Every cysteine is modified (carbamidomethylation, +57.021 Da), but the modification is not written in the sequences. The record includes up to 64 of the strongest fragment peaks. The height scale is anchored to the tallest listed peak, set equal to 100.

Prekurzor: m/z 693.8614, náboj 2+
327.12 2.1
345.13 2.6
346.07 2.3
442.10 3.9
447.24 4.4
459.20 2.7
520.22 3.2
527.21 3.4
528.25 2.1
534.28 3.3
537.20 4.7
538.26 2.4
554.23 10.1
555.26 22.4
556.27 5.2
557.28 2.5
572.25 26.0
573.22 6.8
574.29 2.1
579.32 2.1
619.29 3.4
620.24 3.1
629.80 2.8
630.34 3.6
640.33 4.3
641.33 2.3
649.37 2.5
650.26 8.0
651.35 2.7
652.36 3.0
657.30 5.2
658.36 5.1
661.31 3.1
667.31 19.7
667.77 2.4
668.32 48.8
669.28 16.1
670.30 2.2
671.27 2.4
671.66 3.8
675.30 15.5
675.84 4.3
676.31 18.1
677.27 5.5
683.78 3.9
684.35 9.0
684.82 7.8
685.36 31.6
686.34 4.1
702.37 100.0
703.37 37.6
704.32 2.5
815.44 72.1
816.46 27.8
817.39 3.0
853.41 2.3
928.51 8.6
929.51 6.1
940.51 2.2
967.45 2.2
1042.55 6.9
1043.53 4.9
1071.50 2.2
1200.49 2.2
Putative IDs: {"GASQ(deam)NIIPASTGAAK": "fairly confident"}
Modifications: deamidation on Q4; Elemental formula: C58H99N17O22; Monoisotopic mass: 1385.7151 Da; Precursor error: -4.9 ppm; Bond coverage: 7 of 14; Measured neutral mass: 1385.708 Da
Annotated peaks: 327.12 (b4-H2O+); 345.13 (b4+); 442.10 (b5-NH3+); 447.24 (y5+); 459.20 (b5+); 534.28 (y6+); 554.23 (b6-H2O+); 555.26 (b6-NH3+); 556.27 (b6-NH3+ 13C); 572.25 (b6+); 573.22 (b6+ 13C); 629.80 (y13++); 657.30 (a7+); 667.31 (b7-H2O+); 668.32 (b7-NH3+); 669.28 (b7-NH3+ 13C); 684.35 (y8-H2O+); 702.37 (y8+); 703.37 (y8+ 13C); 815.44 (y9+); 816.46 (y9+ 13C); 853.41 (b9+); 928.51 (y10+); 929.51 (y10+ 13C); 940.51 (b10+); 1042.55 (y11+); 1043.53 (y11+ 13C)

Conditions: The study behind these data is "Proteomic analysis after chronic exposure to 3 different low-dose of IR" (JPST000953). Recorded for this sample: organism: Oryzias latipes; material: whole body. Peptides were produced with trypsin as the protease. Fragment masses are of low resolution, good to about 0.5 m/z.